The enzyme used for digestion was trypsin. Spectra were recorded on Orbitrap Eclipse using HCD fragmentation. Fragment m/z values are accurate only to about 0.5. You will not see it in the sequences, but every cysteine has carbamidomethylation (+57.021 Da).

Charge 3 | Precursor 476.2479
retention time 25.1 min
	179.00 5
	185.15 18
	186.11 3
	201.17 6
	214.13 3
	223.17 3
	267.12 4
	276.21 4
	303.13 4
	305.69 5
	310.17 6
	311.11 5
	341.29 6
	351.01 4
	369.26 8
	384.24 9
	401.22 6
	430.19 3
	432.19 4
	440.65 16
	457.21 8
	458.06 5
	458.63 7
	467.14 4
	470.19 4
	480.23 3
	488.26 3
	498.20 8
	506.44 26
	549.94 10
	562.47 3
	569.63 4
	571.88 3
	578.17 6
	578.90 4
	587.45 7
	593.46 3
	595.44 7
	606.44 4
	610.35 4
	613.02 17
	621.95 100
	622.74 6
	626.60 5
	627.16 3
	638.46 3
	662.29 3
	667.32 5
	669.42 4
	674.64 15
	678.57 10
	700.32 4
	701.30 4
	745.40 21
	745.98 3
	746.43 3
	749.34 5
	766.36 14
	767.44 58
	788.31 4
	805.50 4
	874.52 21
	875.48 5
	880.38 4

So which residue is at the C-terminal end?
Arginine (R)

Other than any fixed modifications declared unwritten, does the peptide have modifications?
No reportable modification.

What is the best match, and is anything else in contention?
  ALSGSHEASGEILR (confident)

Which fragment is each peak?
y12++: 621.95
y9++: 506.44
y7: 745.40
y8: 874.52
b2: 185.15
y12-H2O++: 613.02
b10-H2O++ or b10-NH3++: 440.65
y6: 674.64
y13++: 678.57
y10++: 549.94
y3-NH3: 384.24
y5: 587.45
y3: 401.22
y8 iso1: 875.48